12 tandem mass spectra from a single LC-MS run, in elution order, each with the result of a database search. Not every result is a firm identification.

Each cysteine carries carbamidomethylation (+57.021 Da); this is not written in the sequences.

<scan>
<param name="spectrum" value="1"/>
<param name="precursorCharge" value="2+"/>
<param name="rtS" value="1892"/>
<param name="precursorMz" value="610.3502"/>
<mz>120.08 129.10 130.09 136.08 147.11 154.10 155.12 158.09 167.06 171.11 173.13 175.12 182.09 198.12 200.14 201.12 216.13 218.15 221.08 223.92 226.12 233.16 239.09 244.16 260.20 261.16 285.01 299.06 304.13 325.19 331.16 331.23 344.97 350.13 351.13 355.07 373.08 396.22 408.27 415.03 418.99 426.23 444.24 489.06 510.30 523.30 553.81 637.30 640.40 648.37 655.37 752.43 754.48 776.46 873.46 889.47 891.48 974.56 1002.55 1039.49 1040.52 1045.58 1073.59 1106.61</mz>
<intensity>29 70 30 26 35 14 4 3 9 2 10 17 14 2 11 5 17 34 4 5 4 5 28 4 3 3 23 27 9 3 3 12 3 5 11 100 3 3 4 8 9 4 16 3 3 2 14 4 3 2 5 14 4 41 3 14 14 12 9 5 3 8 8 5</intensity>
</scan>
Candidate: LSKDPNIVIAK + a sodium ion in place of a proton (+21.982 Da) (site open)
Posterior probability: 90%
Organism: Mus musculus
Matched peaks:
ion	m/z
y1-H2O	129.10
y1-NH3	130.09
y1	147.11
a2	173.13
y2-H2O	200.14
b2	201.12
y2	218.15
int. PNI	325.19
y3	331.23
y9++	510.30
y10++	553.81
y6-NH3	640.40
y7	754.48
b8	889.47
y8	891.48
a9	974.56
b9	1002.55
b10	1073.59
y10	1106.61

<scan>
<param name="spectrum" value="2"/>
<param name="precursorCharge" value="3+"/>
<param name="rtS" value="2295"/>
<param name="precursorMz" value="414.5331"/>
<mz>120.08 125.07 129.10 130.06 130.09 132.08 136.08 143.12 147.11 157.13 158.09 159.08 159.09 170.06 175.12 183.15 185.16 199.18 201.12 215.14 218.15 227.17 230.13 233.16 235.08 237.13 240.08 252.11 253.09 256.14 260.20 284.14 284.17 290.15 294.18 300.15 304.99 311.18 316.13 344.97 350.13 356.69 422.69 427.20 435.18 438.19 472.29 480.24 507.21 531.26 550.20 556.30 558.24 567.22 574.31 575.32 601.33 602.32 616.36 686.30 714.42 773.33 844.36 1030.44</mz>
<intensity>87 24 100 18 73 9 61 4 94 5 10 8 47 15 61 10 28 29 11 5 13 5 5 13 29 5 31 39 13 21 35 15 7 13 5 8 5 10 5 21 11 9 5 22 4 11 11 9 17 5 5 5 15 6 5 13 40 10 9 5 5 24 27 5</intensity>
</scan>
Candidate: IPWASQMHDR at M+1
Posterior probability: 99%
Share of listed intensity explained: 20%; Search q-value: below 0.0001
Matched peaks:
ion	m/z
y1-NH3	158.09
Imm-W	159.09
y1	175.12
a2	183.15
y2	290.15
y7++	422.69
y3	427.20
y8-NH3++	507.21
y4	558.24
y5	686.30
y6	773.33
y7	844.36
y8	1030.44

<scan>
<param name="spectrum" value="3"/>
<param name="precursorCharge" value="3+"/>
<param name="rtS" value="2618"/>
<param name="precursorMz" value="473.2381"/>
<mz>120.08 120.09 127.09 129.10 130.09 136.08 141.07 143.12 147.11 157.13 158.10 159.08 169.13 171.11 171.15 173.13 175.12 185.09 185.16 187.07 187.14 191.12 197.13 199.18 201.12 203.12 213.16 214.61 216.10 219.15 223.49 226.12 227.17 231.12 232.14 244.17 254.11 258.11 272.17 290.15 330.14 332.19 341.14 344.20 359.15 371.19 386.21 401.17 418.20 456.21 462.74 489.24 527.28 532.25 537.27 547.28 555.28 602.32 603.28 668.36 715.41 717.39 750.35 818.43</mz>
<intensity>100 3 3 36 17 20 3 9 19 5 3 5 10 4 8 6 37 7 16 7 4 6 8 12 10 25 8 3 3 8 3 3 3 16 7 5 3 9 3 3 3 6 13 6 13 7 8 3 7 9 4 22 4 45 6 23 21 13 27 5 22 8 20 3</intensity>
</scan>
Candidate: PSSSPVIFAGGQDR
Posterior probability: 99%
Precursor mass error: -5.1 ppm; Share of listed intensity explained: 50%; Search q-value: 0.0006; Organism: Mus musculus
Matched peaks:
ion	m/z
Imm-F	120.08
int. PV-CO	169.13
y1	175.12
b2	185.09
int. VI-CO	185.16
int. PV	197.13
int. VI	213.16
b3-H2O	254.11
y2	290.15
int. IFA	332.19
b4-H2O	341.14
b4	359.15
int. SSPV	371.19
y3-NH3	401.17
y3	418.20
b5	456.21
a6	527.28
y5	532.25
b6-H2O	537.27
b6	555.28
y6	603.28
b7	668.36
y7	750.35

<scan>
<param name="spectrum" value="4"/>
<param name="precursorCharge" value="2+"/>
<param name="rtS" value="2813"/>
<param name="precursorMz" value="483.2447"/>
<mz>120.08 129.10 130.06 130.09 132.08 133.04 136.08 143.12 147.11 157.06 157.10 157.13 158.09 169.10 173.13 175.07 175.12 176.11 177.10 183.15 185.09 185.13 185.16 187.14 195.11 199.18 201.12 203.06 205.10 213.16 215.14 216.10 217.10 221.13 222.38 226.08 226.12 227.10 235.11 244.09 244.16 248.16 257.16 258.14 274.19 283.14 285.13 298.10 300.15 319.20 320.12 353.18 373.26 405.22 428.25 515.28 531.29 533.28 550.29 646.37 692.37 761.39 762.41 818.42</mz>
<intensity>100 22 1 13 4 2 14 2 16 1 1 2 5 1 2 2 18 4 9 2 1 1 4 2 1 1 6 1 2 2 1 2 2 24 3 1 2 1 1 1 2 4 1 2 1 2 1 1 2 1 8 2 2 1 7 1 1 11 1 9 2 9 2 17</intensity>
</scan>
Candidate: FGN(+0.98)ICVVR
Posterior probability: 99%
Precursor mass error: -5.4 ppm; Share of listed intensity explained: 52%; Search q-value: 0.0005; Organism: Mus musculus
Matched peaks:
ion	m/z
Imm-F	120.08
Imm-C(cam)	133.04
y1-NH3	158.09
y1	175.12
a2	177.10
b2	205.10
y2-NH3	257.16
y2	274.19
b3	320.12
y3	373.26
y4	533.28
y5	646.37
y6	761.39
y7	818.42

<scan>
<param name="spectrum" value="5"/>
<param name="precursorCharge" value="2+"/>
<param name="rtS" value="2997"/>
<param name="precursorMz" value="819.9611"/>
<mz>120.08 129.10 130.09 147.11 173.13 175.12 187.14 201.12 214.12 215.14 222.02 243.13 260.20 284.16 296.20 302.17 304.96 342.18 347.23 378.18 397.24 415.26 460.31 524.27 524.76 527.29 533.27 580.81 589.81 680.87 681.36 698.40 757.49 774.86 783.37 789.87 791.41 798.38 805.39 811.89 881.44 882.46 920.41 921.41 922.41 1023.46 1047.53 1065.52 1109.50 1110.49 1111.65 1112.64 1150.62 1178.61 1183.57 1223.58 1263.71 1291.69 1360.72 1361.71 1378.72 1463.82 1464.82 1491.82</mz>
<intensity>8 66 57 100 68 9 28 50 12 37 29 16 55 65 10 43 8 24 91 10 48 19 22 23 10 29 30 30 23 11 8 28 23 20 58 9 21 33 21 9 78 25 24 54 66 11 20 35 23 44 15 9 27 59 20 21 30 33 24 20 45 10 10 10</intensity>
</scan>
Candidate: LEQRPAGEPSLLSIK at M+1
Posterior probability: 99%
Share of listed intensity explained: 59%; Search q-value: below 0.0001
Matched peaks:
ion	m/z
y1-H2O	129.10
y1-NH3	130.09
y1	147.11
int. SL-CO	173.13
int. SL	201.12
a2	215.14
b2	243.13
y2	260.20
y3	347.23
y4	460.31
b10-H2O++	524.27
b10-NH3++	524.76
b4	527.29
b10++	533.27
b11-H2O++	580.81
b11++	589.81
b13-H2O++	680.87
b13-NH3++	681.36
y13++	698.40
y7	757.49
b8	881.44
b10-H2O	1047.53
b10	1065.52
y11	1111.65
a11	1150.62
b11	1178.61
b12	1291.69
b13-H2O	1360.72
b13-NH3	1361.71
b13	1378.72
a14	1463.82
a14 isotope	1464.82
b14	1491.82

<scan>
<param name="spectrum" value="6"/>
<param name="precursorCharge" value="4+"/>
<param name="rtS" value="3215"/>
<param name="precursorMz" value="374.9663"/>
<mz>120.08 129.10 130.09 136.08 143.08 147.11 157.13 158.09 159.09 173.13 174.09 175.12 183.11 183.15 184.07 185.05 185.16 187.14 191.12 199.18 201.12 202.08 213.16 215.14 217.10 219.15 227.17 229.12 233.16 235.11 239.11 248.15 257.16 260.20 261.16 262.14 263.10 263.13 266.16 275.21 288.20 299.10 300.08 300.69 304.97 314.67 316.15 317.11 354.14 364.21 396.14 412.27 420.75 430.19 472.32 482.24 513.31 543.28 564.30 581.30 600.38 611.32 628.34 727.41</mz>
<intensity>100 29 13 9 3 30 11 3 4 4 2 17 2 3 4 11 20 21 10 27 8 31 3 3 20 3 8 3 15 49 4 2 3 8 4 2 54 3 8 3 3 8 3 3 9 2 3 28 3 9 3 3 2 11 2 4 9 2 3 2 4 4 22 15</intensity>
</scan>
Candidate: NSDLLLLVDTHKK at M+1
Posterior probability: 99%
Share of listed intensity explained: 36%; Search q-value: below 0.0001; Organism: Mus musculus
Matched peaks:
ion	m/z
y1-H2O	129.10
y1-NH3	130.09
y1	147.11
a2	174.09
b2-H2O	184.07
b2-NH3	185.05
b2	202.08
y4-H2O++	248.15
y4++	257.16
y2	275.21
b3-H2O	299.10
b3-NH3	300.08
y5++	314.67
b3	317.11
int. DTH	354.14
y6++	364.21
y3	412.27
y7++	420.75
b4	430.19
int. DTHK	482.24
y4	513.31
b5	543.28
b11++	611.32
y5	628.34
y6	727.41

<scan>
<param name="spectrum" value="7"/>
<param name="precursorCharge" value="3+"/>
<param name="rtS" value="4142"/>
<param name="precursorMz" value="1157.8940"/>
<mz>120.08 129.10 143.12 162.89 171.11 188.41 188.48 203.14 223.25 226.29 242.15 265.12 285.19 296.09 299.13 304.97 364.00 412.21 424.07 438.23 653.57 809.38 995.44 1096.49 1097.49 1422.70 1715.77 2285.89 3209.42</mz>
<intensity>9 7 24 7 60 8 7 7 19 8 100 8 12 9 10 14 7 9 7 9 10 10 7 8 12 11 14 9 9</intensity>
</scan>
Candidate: GLAAPSNLSMNQNLEGHSGAVQVVTWNEQYQK at M+1
Posterior probability: 55%
Could also be: other (45%)
Matched peaks:
ion	m/z
y1-H2O	129.10
a2	143.12
b2	171.11
b3	242.15
int. PSN	299.13
int. PSNL	412.21
y3	438.23
y6	809.38
y7	995.44
y8	1096.49
y8 isotope	1097.49
y11	1422.70

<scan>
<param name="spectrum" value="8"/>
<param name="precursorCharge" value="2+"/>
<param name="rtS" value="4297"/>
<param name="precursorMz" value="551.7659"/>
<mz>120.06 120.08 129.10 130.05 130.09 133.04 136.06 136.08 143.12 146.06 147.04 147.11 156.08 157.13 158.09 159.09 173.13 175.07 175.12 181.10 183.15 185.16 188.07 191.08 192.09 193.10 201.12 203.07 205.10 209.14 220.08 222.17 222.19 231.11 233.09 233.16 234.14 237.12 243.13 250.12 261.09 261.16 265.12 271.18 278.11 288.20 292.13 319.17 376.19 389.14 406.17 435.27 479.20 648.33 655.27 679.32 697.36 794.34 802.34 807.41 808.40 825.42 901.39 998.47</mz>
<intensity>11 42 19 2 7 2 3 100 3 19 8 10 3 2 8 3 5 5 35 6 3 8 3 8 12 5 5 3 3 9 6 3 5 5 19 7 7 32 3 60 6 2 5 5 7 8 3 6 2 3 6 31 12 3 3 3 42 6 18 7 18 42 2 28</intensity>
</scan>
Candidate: NYQFDFLR
Posterior probability: 98%
Precursor mass error: -6.4 ppm; Share of listed intensity explained: 56%; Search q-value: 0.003
Matched peaks:
ion	m/z
Imm-F	120.08
Imm-Y	136.08
y1-NH3	158.09
y1	175.12
int. FL-CO	233.16
a2	250.12
b2-NH3	261.09
int. FL	261.16
y2-NH3	271.18
b2	278.11
y2	288.20
int. YQ	292.13
b3-NH3	389.14
b3	406.17
y3	435.27
y5	697.36
y6-H2O	807.41
y6-NH3	808.40
y6	825.42

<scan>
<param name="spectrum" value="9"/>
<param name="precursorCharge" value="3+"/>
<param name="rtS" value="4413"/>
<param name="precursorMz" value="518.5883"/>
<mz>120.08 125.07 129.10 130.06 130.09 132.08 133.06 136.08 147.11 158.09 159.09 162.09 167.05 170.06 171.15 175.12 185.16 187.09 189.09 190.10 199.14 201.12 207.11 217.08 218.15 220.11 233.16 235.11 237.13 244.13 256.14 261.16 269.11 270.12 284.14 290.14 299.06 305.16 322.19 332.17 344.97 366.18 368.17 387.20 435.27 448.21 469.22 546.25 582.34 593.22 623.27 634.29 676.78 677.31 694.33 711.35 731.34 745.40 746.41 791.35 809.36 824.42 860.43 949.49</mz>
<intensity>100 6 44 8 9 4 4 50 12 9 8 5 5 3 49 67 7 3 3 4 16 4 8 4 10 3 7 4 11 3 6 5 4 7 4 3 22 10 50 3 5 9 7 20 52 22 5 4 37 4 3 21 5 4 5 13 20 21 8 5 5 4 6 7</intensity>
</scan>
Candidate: VVLDDKDYFLFR, carrying an aluminium ion in place of three protons (+23.958 Da) at an undetermined site
Posterior probability: 90%
Matched peaks:
ion	m/z
Imm-F	120.08
Imm-Y	136.08
y1-NH3	158.09
a2	171.15
y1	175.12
b2	199.14
int. FL-CO	233.16
int. DK	244.13
int. FL	261.16
y2-NH3	305.16
y2	322.19
y3	435.27
y4	582.34
b6-NH3	677.31
b6	694.33
y5	745.40
b7-H2O	791.35
b7	809.36
y6	860.43

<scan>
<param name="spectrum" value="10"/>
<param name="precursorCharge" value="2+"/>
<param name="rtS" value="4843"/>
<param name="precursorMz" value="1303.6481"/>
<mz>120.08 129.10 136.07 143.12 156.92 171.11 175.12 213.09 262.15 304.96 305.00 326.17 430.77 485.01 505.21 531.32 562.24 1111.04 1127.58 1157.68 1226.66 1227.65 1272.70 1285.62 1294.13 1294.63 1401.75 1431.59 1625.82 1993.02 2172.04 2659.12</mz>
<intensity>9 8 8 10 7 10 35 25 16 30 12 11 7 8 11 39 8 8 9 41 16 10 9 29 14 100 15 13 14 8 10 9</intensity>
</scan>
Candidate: QGAAGHGGGSSLSHEDALSLLEGLVSR at M+1
Posterior probability: 90%
Share of listed intensity explained: 61%; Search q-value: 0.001
Matched peaks:
ion	m/z
int. GL-CO	143.12
int. GL	171.11
y1	175.12
y2	262.15
b6-NH3	505.21
y5	531.32
b7-NH3	562.24
y22++	1111.04
y11	1157.68
y12	1272.70
parent-H2O++	1294.13
parent-NH3++	1294.63
y13	1401.75
b16-NH3	1431.59
y15	1625.82

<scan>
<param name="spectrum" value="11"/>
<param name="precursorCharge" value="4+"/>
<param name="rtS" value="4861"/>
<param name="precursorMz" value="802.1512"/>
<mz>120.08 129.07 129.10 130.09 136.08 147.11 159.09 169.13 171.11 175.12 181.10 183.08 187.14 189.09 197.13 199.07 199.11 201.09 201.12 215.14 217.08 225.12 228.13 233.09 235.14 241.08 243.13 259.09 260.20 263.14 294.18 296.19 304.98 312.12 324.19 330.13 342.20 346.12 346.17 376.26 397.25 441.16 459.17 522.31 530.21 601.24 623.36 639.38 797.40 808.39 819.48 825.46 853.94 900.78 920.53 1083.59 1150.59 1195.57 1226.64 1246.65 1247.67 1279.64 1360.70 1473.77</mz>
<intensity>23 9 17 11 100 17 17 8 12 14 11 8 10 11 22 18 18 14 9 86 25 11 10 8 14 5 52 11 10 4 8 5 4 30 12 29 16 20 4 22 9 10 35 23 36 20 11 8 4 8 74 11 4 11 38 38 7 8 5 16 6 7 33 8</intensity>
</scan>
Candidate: EIVYPTIEETHWLSNLESTHWLEHIK at M+1
Posterior probability: 90%
Share of listed intensity explained: 35%; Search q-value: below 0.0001; Organism: Mus musculus
Matched peaks:
ion	m/z
y1-H2O	129.10
y1-NH3	130.09
Imm-Y	136.08
y1	147.11
Imm-W	159.09
a2	215.14
b2-H2O	225.12
b2	243.13
y2	260.20
b3-H2O	324.19
b3	342.20
y3	397.25
y5	639.38
y13++	797.40
y6	825.46
y14++	853.94
y22+++	900.78
y9	1150.59
y10	1279.64

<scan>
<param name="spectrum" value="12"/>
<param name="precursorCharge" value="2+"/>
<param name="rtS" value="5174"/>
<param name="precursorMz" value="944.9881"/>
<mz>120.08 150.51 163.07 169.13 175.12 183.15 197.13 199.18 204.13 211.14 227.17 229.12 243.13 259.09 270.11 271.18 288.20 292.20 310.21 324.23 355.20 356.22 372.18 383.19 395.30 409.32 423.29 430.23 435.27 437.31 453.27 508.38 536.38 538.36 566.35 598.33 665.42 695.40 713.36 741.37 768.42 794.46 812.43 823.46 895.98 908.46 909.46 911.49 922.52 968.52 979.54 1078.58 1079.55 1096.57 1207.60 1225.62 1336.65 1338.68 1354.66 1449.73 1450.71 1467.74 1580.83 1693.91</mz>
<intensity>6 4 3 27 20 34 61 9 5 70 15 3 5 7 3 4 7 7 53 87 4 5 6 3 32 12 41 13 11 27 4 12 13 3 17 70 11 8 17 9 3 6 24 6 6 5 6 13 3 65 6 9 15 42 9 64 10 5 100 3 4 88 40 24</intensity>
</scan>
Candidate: not identified

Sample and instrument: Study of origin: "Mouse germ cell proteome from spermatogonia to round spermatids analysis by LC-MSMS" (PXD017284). The sample was prepared from Mus musculus. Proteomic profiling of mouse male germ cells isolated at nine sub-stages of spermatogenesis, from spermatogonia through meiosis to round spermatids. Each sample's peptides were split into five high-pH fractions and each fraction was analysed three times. Sample details: material: male germ cells; fraction: fraction 3. The peptides result from digestion with trypsin. The spectra come from Q Exactive HF, and fragmentation was by HCD.